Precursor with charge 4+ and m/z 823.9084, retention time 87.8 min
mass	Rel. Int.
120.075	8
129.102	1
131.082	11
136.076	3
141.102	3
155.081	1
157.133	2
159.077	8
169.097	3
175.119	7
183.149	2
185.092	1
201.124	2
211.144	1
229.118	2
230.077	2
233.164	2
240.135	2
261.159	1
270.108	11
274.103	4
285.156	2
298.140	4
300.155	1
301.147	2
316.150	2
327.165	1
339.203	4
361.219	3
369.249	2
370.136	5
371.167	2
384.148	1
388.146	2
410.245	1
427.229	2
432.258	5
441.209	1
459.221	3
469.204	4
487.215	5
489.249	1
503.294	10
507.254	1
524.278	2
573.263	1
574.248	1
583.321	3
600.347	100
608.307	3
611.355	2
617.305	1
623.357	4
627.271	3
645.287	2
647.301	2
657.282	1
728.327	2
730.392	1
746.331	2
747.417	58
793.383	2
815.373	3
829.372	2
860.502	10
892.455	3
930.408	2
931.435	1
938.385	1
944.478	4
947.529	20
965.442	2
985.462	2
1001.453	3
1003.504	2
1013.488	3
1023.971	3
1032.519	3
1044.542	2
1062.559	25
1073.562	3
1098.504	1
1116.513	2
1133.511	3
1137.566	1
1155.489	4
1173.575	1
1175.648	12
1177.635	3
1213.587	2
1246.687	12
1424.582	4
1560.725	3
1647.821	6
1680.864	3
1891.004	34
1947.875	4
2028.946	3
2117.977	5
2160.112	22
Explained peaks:
- y1 +R, 175.119
- y3 +SV, 361.219
- y4 +A, 432.258
- y5 +A, 503.294
- y6 +P, 600.347
- y7 +F, 747.417
- y8 +L, 860.502
- y9 +S, 947.529
- y10 +D, 1062.559
- y11 +I, 1175.648
- y12 +A, 1246.687
- y14++ +NV, 730.392
- y21, 2160.112
- y22++ +N, 1137.566
- b2 +SA, 159.077
- b3 +D, 274.103
- b5 +GG, 388.146
- b6 +V, 487.215
- b7 +S, 574.248
- b8 +A, 645.287
- b9 +T, 746.331
- b13, 1133.511
- b16 +PGD(na), 1424.582
- b21, 1947.875
- b23 +VA, 2117.977
- y6-NH3, 583.321
- y10-H2O, 1044.542
- b5-H2O, 370.136
- b6-H2O, 469.204
- b8-H2O, 627.271
- b9-H2O, 728.327
- b10-H2O, 829.372
- b11-H2O, 930.408
- b12-H2O, 1001.453
- b22-H2O, 2028.946
- a2, 131.082
- a6, 459.221
- int. PA-CO, 141.102
- int. PG, 155.081
- int. PA, 169.097
- int. PL-CO, 183.149
- int. SL, 201.124
- int. PL, 211.144
- int. ID, 229.118
- int. DGG, 230.077
- int. LF-CO, 233.164
- int. PAA, 240.135
- int. LF, 261.159
- int. ANV, 285.156
- int. IDS-H2O, 298.140
- int. AID, 300.155
- int. IDS, 316.150
- int. PAAS, 327.165
- int. PLQ, 339.203
- int. LQAN, 427.229
Rank 1: SADGGVSATTTANPGDPLQANVAIDSLFPAASVR with a sodium ion in place of a proton (+21.982 Da) (unlocalised)
ID confidence: 0.90
Protein: IPTL-CTERM protein sorting domain-containing protein (MELA_00855, A0A564ZIL9) | Organism: Candidatus Methylomirabilis

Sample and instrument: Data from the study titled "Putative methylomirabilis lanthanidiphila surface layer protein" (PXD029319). The sample derives from Candidatus Methylomirabilis lanthanidiphila. The study asks what gives Methylomirabilis lanthanidiphila its polygonal cell shape and identifies its surface layer (S-layer) protein. S-layer patches were enriched from an anaerobic methane-oxidizing bioreactor enrichment culture by SDS boiling and ultracentrifugation, then digested in solution and analysed by shotgun proteomics, including a check for glycosylation. Sample conditions: material: enriched S-layer patches from bioreactor enrichment culture; medium: nitrite mineral medium with methane; extract: S-layer enrichment (SDS boiling, ultracentrifugation). Protein digestion was performed with trypsin. Spectrometer: Q Exactive.